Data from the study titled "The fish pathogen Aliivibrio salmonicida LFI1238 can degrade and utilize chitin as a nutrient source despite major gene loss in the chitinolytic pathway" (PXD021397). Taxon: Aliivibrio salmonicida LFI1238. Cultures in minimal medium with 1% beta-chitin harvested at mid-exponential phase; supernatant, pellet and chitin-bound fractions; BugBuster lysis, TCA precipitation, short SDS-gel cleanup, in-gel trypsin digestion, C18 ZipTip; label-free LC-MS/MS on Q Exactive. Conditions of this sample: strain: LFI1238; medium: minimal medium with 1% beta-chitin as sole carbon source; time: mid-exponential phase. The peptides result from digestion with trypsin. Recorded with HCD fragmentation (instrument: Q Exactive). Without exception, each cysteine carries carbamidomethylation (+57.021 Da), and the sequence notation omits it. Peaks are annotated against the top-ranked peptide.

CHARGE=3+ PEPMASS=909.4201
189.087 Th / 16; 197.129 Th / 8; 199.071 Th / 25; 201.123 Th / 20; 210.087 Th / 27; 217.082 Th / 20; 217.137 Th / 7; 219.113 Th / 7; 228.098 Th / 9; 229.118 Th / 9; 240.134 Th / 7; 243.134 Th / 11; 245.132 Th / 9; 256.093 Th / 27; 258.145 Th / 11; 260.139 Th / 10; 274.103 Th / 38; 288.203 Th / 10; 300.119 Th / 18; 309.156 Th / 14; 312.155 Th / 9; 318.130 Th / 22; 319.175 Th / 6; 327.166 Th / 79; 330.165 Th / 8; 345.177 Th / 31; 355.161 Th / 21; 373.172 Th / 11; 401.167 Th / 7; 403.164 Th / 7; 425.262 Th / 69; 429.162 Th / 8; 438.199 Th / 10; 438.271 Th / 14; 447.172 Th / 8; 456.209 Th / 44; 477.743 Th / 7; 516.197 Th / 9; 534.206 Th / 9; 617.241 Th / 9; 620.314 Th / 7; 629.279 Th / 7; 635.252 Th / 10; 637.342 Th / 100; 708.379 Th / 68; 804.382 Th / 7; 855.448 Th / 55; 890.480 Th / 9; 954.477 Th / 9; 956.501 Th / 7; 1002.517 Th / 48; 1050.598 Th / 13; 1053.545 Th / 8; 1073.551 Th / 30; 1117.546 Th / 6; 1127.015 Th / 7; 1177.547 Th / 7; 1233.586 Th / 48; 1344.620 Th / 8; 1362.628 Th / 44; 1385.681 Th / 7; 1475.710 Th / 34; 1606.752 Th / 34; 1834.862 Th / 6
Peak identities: 637.342 (y_5); 425.262 (y_3); 708.379 (y_6); 855.448 (y_7); 1002.517 (y_8); 1233.586 (y_10); 456.209 (b_5-H2O); 1362.628 (y_11); 274.103 (b_3); 1606.752 (y_13); 1475.710 (y_12); 345.177 (a_4); 1073.551 (y_9); 256.093 (b_3-H2O); 199.071 (b_2-H2O); 318.130 (internal-TSE); 355.161 (b_4-H2O); 217.082 (b_2); 201.123 (internal-VT); 300.119 (internal-TSE-H2O); 189.087 (a_2); 373.172 (b_4); 243.134 (internal-LE); 258.145 (internal-GVT); 288.203 (y_2); 245.132 (internal-IM); 534.206 (internal-MLEC); 312.155 (internal-TDI-H2O); 229.118 (internal-DI); 1344.620 (y_11-H2O); 330.165 (internal-TDI); 447.172 (internal-ETTD); 620.314 (y_5-NH3); 217.137 (internal-IM-CO); 240.134 (internal-GVT-H2O); 1177.547 (y_20 2+); 1127.015 (y_19 2+); 219.113 (internal-AF); 403.164 (internal-LEC); 319.175 (y_5 2+); 1834.862 (y_15)
Best candidate: ESGVTSETTDIMLECAFFAPDHIR, 0.99
Modifications: only the fixed ones | Elemental formula: C117H180N30O41S2 | Intensity explained: 77% | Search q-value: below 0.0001 | Protein match: Phenylalanine--tRNA ligase beta subunit (pheT, B6EN07) | Location: 321-344 | Taxon: Aliivibrio salmonicida | Neutral mass: 2725.238 Da | Residues the ladder does not order: E1-S2, S6-T9, D10-I11, P20-D21, I23-R24